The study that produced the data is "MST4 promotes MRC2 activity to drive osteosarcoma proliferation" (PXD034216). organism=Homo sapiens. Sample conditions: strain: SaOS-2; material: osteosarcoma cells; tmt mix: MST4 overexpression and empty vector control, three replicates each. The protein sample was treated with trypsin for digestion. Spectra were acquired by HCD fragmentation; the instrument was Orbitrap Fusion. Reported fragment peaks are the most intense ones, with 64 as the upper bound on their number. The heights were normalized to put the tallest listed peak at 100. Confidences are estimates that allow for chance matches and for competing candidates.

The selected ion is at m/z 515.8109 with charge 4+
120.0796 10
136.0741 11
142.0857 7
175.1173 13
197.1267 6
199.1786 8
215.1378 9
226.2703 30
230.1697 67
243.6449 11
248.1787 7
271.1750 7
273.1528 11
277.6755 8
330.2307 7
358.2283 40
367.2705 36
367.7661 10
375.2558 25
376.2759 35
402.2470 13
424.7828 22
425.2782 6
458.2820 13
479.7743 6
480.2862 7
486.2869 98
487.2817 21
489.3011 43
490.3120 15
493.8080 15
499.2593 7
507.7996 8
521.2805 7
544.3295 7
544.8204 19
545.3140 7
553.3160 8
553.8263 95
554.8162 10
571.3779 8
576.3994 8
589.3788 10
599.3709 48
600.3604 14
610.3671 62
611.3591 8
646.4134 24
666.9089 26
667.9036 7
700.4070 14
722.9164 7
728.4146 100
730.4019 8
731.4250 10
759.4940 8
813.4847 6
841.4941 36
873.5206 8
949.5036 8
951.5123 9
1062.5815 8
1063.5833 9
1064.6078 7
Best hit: (+229.16)-QQLELLEEDK(+229.16)K(+229.16)
Confidence in the match: 99%
Modified residues: a TMT 6/10/11-plex tag on the N-terminus, a TMT 6/10/11-plex tag on K10 and a TMT 6/10/11-plex tag on K11
Elemental formula: C83[13C]12H161N18[15N]3O28
Calculated mass: 2059.2134 Da
Bond coverage: 10 of 10
Order not shown by the fragments: none
Matched peaks: 230.1697 cleaved tag; 330.2307 a(1)+; 358.2283 b(1)+; 367.2705 y(2)++; 376.2759 y(1)+; 424.7828 y(3)++; 486.2869 b(2)+; 489.3011 y(4)++; 544.8204 y(5)-H2O++; 545.3140 y(5)-NH3++; 553.8263 y(5)++; 571.3779 a(3)+; 599.3709 b(3)+; 610.3671 y(6)++; 666.9089 y(7)++; 722.9164 y(8)-NH3++; 728.4146 b(4)+; 731.4250 y(8)++; 841.4941 b(5)+